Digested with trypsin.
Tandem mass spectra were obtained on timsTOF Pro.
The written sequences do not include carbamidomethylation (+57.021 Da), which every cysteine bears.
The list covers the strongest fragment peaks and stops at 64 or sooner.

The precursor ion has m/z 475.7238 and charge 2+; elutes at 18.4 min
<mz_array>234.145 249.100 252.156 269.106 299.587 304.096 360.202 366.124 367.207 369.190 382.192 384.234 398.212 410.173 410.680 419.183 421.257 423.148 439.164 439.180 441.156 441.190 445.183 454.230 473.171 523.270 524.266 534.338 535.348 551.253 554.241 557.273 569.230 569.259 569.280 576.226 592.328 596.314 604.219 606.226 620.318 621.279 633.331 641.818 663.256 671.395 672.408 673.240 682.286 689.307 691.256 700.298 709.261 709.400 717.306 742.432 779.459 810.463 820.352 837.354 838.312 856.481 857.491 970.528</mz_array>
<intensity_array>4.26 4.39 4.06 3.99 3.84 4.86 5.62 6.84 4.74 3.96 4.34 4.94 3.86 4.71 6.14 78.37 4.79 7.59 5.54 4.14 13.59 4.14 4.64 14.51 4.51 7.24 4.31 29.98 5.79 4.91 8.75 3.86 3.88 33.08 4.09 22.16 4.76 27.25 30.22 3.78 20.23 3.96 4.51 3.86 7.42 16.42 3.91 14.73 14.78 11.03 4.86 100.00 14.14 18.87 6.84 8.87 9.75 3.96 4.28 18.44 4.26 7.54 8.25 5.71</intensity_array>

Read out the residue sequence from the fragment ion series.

The neutral mass calculated from the precursor m/z 475.7238 and charge 2+ is 949.433 Da.

y ions read from the C-terminal end; the starting point is water plus a proton (19.018):
y2 234.145: +215.127 = a gap consistent with K + S
y4 454.230: +220.085 = a gap consistent with G + Y
y5 569.259: +115.029 = D
y6 700.298: +131.039 = M
y7 837.354: +137.056 = H
The whole peptide (MH+) lies 113.09 above the last y ion, matching L/I

b ladder from the N-terminus, baseline proton = 1.007:
b(n) 382.192: +381.185 = a gap, not read here
b(n) 554.241: +172.049 = a gap consistent with D + G
b(n) 717.306: +163.065 = Y
What is left from the last b ion to MH+ less water: 215.12 = a gap consistent with K + S

Joining the ladders at b 554.241 and y 454.230: 57.02 = G

Together the steps give LHMDGY[gap 215.127], with each open stretch written as its mass. Each L may be isoleucine.

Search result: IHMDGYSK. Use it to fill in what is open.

- SK: calculated 215.127, observed 215.127
The whole peptide comes to 949.433 Da, against 949.433 measured.

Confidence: confident
Peak assignments:
234.145 y2
269.106 internal-HM
304.096 internal-MDG
382.192 b3
410.173 y7-H2O 2+
419.183 y7 2+
441.156 internal-HMDG
454.230 y4
551.253 y5-H2O
554.241 b5
569.259 y5
682.286 y6-H2O
689.307 a6
700.298 y6
717.306 b6
837.354 y7